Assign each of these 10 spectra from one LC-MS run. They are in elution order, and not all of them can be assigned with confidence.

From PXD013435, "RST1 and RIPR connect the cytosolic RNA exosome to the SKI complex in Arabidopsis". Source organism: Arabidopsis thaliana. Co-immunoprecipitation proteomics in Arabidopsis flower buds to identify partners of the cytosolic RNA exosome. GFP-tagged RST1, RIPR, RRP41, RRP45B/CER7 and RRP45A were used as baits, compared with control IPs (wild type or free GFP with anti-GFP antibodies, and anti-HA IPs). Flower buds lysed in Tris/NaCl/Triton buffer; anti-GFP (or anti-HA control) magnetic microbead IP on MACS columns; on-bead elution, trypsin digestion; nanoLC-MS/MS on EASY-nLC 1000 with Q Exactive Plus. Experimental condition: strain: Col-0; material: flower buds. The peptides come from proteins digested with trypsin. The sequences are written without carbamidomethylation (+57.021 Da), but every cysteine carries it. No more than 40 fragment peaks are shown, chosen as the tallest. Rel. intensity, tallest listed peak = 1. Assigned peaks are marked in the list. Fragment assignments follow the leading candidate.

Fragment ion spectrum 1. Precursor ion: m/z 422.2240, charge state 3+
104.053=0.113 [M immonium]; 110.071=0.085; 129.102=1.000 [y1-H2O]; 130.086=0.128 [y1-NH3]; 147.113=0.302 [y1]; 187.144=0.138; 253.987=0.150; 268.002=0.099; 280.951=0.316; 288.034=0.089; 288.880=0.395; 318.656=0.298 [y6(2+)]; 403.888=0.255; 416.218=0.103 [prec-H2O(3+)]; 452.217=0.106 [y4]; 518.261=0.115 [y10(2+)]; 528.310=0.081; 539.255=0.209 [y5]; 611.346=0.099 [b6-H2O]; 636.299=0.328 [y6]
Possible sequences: {"TKKPSSPSSSMK": 0.90}
Formula: C52H93N15O19S
Bond coverage: 5 of 11
Protein: Reticulon-like protein B1 (RTNLB1, Q9SUR3)

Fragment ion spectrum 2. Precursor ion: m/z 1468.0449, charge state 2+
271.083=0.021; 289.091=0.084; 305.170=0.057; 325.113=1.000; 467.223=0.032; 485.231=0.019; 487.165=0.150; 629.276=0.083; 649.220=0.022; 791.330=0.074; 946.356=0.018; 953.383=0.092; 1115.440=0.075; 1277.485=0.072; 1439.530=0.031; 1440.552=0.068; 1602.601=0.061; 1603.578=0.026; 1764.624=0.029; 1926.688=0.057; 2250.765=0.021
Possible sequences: no peptide assigned

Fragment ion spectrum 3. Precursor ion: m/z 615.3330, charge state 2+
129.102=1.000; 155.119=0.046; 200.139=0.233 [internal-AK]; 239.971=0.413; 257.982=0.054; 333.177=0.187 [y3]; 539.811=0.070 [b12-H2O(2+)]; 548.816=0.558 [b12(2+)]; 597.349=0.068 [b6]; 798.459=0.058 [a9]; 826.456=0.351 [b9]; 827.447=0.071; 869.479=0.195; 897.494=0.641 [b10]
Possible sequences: {"LRGQAAASAAKAD": 0.85}
Formula: C50H88N18O18
Bond coverage: 4 of 12
Protein: Large ribosomal subunit protein uL2z (RPL8A, P46286)

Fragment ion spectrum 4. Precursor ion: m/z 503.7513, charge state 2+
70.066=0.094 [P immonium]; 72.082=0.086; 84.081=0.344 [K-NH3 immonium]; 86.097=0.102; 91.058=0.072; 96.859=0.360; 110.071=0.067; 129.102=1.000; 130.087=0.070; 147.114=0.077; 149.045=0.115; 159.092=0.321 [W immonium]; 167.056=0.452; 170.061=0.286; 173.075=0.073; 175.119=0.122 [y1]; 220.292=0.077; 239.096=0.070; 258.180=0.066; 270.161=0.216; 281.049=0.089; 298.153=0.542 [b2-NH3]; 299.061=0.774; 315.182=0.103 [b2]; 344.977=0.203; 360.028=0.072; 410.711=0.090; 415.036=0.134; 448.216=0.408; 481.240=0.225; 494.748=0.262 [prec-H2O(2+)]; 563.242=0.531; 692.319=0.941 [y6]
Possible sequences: {"KWPAMM[Oxidation]AR": 0.15, "KWPAM[Oxidation]MAR": 0.15}
Positional isomers that this scan does not fully resolve.

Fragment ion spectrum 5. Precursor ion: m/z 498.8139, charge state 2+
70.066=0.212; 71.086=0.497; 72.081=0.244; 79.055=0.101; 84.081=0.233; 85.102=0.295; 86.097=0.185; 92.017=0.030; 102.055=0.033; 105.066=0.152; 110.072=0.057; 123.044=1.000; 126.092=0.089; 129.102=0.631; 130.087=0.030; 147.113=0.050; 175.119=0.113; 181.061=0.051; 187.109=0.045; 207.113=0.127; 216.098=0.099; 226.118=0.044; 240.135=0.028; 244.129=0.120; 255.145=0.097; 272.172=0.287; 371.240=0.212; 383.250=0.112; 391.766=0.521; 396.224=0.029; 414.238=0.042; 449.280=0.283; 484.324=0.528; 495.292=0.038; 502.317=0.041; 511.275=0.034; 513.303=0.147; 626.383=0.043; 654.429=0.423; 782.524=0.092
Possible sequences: unassigned

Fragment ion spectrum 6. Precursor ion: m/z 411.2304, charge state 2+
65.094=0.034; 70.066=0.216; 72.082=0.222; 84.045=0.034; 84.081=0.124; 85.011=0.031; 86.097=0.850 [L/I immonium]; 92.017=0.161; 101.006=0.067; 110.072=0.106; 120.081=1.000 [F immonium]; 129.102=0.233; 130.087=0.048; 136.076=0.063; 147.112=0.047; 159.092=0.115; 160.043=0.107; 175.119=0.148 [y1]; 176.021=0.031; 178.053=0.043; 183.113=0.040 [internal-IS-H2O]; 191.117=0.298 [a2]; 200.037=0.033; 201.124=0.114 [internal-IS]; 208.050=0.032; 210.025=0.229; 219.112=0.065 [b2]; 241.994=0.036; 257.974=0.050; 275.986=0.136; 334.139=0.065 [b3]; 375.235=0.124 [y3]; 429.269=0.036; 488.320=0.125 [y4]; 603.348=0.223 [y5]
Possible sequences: {"FADIISR": 0.60}

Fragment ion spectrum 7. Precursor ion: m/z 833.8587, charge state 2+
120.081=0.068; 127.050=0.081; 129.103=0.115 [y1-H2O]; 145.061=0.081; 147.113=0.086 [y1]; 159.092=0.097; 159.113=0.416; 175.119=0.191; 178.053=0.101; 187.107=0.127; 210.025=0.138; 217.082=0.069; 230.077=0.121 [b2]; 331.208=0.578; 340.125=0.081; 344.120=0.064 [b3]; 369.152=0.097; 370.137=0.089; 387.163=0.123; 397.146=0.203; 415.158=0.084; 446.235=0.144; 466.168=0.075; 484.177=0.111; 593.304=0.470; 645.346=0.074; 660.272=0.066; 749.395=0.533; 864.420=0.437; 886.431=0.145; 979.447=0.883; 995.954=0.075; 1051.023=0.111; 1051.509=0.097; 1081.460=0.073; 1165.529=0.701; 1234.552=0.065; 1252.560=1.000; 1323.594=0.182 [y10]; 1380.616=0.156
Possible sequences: {"NDNRPEMCNTCKK": 0.45}

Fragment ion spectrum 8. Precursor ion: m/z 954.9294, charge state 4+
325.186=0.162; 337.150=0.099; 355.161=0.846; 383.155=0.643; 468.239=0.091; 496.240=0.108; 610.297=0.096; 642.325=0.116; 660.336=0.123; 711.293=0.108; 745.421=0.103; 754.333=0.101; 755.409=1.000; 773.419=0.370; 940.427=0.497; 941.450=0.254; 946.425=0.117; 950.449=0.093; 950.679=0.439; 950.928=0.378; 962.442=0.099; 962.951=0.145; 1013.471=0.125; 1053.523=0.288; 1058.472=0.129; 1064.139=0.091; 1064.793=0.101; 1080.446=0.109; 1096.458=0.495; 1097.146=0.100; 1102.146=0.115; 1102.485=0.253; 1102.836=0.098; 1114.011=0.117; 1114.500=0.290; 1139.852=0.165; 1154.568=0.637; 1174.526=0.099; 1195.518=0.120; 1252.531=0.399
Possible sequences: none found

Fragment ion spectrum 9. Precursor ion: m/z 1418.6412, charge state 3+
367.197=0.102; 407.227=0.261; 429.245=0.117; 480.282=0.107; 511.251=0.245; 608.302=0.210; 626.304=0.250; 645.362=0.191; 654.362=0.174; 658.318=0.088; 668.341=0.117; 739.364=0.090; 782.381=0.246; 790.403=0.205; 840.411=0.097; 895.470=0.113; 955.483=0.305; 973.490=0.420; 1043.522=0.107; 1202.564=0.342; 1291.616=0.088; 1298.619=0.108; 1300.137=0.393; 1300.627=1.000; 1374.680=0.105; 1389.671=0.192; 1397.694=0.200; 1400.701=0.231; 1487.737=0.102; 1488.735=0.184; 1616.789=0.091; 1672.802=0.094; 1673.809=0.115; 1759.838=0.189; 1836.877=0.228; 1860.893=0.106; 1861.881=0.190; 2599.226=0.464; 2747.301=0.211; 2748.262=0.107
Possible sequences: unknown

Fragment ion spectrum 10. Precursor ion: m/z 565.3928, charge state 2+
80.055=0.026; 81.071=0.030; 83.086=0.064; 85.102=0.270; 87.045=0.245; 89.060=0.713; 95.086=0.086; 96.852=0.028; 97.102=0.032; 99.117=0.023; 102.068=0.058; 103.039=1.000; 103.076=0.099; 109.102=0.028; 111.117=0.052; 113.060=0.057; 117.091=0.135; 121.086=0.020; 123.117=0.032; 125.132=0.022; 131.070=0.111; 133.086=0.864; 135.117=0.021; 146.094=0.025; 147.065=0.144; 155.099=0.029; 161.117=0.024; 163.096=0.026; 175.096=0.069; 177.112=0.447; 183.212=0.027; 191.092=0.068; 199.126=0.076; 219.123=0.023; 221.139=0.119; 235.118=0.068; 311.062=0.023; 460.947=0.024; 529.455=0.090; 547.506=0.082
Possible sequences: no confident match